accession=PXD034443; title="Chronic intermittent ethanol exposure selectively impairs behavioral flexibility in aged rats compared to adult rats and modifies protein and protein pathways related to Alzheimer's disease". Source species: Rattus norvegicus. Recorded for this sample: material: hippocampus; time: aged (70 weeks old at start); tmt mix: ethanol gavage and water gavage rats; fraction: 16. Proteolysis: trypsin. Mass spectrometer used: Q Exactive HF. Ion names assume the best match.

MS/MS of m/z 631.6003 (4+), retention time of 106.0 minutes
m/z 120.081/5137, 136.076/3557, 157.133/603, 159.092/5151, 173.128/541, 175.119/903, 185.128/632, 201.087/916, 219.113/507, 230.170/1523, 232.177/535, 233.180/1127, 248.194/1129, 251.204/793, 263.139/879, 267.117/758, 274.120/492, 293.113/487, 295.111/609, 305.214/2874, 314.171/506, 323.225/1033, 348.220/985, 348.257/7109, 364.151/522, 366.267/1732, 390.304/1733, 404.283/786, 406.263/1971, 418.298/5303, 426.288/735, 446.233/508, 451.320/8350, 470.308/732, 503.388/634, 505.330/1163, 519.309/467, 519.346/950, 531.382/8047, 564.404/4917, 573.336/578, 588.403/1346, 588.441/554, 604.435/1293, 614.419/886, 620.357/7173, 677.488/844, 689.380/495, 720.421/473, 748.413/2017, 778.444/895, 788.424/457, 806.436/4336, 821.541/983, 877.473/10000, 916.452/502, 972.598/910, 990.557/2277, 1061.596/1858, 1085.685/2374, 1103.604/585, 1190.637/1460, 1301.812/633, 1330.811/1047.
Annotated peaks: y1 +K[TMTpro] at 451.32, y2 +L at 564.40, y3 +L at 677.49, y5 +GS at 821.54, b1 +[TMTpro]-T at 406.26, b2 +V at 505.33, b3 +D at 620.36, b4 +W at 806.44, b5 +A at 877.47, b6 +L at 990.56, b7 +A at 1061.60, b8 +E at 1190.64, b4-H2O at 788.42, a4 at 778.44, int. AL-CO at 157.13, int. AL at 185.13, int. AE at 201.09, int. AF at 219.11, int. YM-CO at 267.12, int. EY at 293.11, int. YM at 295.11, int. LAE at 314.17, int. AEY at 364.15, F immonium at 120.08, Y immonium at 136.08, W immonium at 159.09, tag ion at 305.21
Sequence: [TMTpro]-TVDWALAEYMAFGSLLK[TMTpro]
Match confidence: firm, 99%
Modified residues: a TMTpro tag on the N-terminus and a TMTpro tag on K17; Chemical formula: C106[13C]14H185N21[15N]4O31S; Precursor error: -0.8 ppm; Matched intensity: 57%; Cleavages seen: 12 of 16; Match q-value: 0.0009; Precursor neutral mass: 2522.372 Da; Residues whose order the peaks leave open: Y9-F12, G13-S14